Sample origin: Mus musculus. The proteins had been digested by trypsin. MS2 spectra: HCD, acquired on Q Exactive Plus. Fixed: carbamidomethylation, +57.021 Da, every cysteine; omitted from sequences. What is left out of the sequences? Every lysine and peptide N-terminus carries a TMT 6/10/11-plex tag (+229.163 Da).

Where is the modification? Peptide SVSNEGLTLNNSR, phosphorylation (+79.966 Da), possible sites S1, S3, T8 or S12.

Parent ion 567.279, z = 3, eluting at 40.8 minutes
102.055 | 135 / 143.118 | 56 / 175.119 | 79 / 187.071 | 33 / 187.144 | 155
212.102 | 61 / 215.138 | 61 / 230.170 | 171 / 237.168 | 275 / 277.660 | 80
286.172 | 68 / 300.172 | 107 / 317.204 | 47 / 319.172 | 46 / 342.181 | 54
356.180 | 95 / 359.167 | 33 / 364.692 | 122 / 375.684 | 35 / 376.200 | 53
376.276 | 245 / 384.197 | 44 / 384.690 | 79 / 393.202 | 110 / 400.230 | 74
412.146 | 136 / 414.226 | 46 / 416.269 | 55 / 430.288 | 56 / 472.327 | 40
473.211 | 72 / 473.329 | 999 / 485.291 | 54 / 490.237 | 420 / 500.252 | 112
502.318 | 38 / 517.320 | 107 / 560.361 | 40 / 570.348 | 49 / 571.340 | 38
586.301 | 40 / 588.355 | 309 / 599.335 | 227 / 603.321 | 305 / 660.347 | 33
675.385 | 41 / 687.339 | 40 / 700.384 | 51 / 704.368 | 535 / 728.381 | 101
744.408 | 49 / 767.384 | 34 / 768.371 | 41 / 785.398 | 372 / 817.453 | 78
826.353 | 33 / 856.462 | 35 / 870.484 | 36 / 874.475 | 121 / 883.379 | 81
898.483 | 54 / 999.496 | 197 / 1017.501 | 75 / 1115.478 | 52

S3 is the site: SVS[Phospho]NEGLTLNNSR. The observation of b1 at 317.204 and b2 at 416.269 is consistent with S3 and inconsistent with S1. The signal assigned to y6 at 704.368, y8 at 874.475 and b6 at 883.379 is compatible with S3 and not with T8. S3 accounts for y4 at 490.237, y5 at 603.321 and y6 at 704.368, which S12 cannot do.

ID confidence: near certain
Peak annotations: 102.055: E immonium, 175.119: y1, 230.170: intact tag, 317.204: b1, 359.167: y3-17, 416.269: b2, 473.211: y4-17, 485.291: b3-98, 490.237: y4, 599.335: b4-98, 603.321: y5, 687.339: y6-17, 704.368: y6, 728.381: b5-98, 785.398: b6-98, 817.453: y7, 826.353: b5, 856.462: y8-18, 874.475: y8, 883.379: b6, 898.483: b7-98